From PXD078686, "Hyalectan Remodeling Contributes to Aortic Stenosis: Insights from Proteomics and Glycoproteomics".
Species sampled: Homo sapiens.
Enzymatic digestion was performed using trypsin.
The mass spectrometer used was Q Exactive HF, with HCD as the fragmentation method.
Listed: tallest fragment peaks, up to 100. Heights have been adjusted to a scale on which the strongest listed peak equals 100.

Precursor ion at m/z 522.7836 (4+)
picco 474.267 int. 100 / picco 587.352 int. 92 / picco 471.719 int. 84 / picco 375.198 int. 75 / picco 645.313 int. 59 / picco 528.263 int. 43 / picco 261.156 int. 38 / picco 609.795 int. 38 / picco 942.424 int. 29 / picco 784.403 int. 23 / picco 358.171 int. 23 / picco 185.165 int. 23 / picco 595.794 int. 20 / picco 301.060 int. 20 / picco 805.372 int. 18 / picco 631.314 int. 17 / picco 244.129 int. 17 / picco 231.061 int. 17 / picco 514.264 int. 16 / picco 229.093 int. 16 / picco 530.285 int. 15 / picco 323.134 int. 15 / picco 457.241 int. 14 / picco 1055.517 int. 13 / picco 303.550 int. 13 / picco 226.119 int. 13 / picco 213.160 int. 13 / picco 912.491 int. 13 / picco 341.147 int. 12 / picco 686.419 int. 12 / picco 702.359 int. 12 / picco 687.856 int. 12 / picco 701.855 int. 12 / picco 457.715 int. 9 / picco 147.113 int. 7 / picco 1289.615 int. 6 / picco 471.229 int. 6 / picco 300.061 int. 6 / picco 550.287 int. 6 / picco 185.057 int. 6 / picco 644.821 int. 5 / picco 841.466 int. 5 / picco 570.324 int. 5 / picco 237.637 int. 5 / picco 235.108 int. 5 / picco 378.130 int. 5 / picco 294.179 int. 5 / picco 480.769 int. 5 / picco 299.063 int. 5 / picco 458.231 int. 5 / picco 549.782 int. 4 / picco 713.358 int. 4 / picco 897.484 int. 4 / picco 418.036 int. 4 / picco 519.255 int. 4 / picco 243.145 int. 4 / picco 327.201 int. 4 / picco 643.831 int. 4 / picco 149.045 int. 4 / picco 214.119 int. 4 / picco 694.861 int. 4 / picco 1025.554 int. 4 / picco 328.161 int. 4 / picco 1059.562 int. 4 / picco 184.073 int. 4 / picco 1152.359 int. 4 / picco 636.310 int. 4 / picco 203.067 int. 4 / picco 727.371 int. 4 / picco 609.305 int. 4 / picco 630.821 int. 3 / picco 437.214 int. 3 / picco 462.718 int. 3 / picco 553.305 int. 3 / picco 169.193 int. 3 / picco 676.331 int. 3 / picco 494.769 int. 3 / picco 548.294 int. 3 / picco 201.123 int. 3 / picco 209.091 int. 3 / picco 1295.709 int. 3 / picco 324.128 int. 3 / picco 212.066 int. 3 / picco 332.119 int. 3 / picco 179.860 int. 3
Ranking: {"DDFKGLQ[Deamidated]HLYALVLVNNK": "near certain"}
Modified residues: deamidation on Q7 | Precursor error: +0.1 ppm | Matched intensity: 71% | Backbone bonds with an ion: 14 of 17 | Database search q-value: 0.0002 | Protein match: Biglycan (BGN, P21810) | Order not shown by the fragments: K4-L6
What each peak is:
* 147.113 = y1
* 261.156 = y2
* 375.198 = y3
* 474.267 = y4
* 237.637 = y4^2+
* 587.352 = y5
* 294.179 = y5^2+
* 686.419 = y6
* 231.061 = b2
* 378.130 = b3
* 676.331 = b6
* 805.372 = b7
* 942.424 = b8
* 471.719 = b8^2+
* 1055.517 = b9
* 528.263 = b9^2+
* 609.795 = b10^2+
* 1289.615 = b11
* 645.313 = b11^2+
* 701.855 = b12^2+
* 243.145 = y2-18
* 244.129 = y2-17
* 358.171 = y3-17
* 457.241 = y4-17
* 570.324 = y5-17
* 462.718 = b8-18^2+
* 519.255 = b9-18^2+
* 636.310 = b11-18^2+
* 203.067 = a2
* 185.165 = int LV-28
* 213.160 = int LV
* 214.119 = int VN
* 229.093 = int NN
* 235.108 = int YA
* 327.201 = int LVN
* 328.161 = int VNN
* 437.214 = int GLQ[Deamidated]H
* 702.359 = b12^2+ iso1